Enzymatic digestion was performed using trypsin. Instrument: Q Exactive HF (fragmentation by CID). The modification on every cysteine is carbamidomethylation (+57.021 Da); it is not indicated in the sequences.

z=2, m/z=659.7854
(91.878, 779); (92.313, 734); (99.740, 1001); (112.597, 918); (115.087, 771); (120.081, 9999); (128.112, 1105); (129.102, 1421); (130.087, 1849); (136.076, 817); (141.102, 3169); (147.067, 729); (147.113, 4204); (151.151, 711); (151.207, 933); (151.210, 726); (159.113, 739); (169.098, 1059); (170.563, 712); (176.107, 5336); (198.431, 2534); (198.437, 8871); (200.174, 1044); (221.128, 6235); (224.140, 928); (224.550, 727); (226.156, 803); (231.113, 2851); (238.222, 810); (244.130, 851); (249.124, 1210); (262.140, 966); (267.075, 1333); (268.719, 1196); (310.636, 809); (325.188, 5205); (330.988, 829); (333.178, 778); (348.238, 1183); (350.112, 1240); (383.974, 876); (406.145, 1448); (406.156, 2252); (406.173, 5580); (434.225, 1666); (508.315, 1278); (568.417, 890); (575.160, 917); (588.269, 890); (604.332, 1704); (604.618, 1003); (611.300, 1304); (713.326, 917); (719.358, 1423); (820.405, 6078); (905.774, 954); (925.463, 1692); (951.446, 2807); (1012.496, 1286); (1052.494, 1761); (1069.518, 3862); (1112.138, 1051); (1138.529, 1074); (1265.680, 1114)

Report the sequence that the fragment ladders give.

With a charge of 2+, the precursor at m/z 659.7854 amounts to 1317.556 Da as a neutral molecule.

The y series is read from the C-terminus and starts from water plus a proton (19.018):
y1 147.113: +128.095 = K
y2 262.140: +115.027 = D
y3 333.178: +71.038 = A
y4 434.225: +101.047 = T
y6 604.332: +170.107 = a gap (could be A + V, or G + L/I, in either order)
y7 719.358: +115.026 = D
y8 820.405: +101.047 = T
y9 951.446: +131.041 = M
y10 1052.494: +101.048 = T
Step from the last y ion to MH+: 266.07 = a gap of unknown composition

Reading, N- to C-terminus: [266.07]TMTD[170.107]TADK (unresolved stretches are given as masses).

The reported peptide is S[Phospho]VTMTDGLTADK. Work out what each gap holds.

266.07: S[Phospho]V, 266.067 by calculation
170.107: GL, 170.106 by calculation
Whole peptide: calculated 1317.552 Da, measured 1317.556.

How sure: high, 99%
Peak labels:
129.10 y1-H2O
130.09 y1-NH3
147.11 y1
169.10 b2-H3PO4
244.13 y2-H2O
262.14 y2
267.08 b2
333.18 y3
350.11 b3-H2O
434.23 y4
604.33 y6
719.36 y7
820.41 y8
951.45 y9
1052.49 y10